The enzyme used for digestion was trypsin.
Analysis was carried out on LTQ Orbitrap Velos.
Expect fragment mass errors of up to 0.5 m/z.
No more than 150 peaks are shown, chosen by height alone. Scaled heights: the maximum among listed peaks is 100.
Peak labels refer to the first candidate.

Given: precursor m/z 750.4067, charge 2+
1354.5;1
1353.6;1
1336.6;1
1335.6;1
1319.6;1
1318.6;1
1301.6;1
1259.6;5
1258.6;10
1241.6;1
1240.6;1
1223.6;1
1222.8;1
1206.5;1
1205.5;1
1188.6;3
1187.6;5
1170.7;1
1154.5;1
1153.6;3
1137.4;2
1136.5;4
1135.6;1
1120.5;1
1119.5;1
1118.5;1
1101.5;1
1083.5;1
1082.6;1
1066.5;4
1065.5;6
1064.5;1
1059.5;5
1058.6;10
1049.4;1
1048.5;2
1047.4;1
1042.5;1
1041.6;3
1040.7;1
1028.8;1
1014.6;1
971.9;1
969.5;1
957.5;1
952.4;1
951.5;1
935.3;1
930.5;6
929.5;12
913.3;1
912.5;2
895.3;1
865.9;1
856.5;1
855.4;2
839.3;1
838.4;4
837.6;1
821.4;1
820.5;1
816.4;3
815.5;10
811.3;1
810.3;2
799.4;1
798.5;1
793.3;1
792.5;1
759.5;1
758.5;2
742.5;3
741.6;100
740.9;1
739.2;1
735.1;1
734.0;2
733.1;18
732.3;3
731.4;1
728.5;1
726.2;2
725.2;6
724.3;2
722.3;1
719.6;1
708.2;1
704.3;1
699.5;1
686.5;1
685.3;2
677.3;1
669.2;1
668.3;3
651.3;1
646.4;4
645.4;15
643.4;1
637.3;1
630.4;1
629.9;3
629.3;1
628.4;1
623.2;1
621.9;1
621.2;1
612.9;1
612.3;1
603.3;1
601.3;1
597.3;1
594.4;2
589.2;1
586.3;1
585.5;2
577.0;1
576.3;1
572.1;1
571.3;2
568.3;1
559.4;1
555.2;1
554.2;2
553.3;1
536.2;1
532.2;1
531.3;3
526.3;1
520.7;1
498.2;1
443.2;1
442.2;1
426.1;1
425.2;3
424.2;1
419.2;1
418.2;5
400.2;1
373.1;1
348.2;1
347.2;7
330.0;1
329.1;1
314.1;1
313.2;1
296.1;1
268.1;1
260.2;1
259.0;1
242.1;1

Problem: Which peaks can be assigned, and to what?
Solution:
mz,ion
347.2,y3 +SIK
418.2,y4 +A
531.3,y5 +L
645.4,y6 +N
815.5,y8 +GI
929.5,y9 +N
1058.6,y10 +E
1187.6,y11 +E
594.4,y11++
1258.6,y12 +A
629.9,y12++
571.3,b5
855.4,b8 +NGI
1153.6,b11 +NLA
1041.6,y10-NH3
425.2,b4-NH3
554.2,b5-NH3
668.3,b6-NH3
724.3,b7-H2O
725.2,b7-NH3
838.4,b8-NH3
1065.5,b10-NH3
1136.5,b11-NH3
741.6,precursor-H2O++
419.2,y4 iso1
426.1,b4-NH3 iso1
532.2,y5 iso1
555.2,b5-NH3 iso1
572.1,b5 iso1
646.4,y6 iso1
669.2,b6-NH3 iso1
726.2,b7-NH3 iso1
816.4,y8 iso1
839.3,b8-NH3 iso1
856.5,b8 iso1
930.5,y9 iso1
1042.5,y10-NH3 iso1
1059.5,y10 iso1
1066.5,b10-NH3 iso1
1137.4,b11-NH3 iso1
1154.5,b11 iso1
1188.6,y11 iso1
1259.6,y12 iso1

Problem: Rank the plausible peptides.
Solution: QLAEENGINLASIK
Est. probability: 99%
Competing matches: none in contention

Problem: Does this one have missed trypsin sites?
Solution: The peptide contains none.

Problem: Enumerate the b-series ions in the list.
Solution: b5, b8 and b11.

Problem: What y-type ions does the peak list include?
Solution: y3, y4, y5, y6, y8, y9, y10, y11 and y12.